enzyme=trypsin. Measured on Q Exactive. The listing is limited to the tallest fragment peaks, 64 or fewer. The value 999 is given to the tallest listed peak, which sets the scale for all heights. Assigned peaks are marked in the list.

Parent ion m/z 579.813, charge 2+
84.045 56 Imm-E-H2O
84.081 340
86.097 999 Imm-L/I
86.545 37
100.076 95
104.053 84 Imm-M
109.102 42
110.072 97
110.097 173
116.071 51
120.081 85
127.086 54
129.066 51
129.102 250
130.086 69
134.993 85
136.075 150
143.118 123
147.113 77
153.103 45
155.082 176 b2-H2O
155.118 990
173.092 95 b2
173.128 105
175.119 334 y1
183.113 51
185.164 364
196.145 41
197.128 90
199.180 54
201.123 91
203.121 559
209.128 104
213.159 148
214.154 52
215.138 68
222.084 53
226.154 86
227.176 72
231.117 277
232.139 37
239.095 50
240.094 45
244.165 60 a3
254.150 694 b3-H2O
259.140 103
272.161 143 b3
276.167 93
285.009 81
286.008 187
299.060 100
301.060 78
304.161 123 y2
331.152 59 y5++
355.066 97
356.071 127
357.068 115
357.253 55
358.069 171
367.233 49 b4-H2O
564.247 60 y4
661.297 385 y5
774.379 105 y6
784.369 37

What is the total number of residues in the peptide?
Its length is 10 residues.

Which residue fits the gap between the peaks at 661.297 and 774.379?
Measured gap 113.082 versus residue mass 113.084: a match to leucine or isoleucine (L/I).

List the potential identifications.
ATVLLPMEER [99%]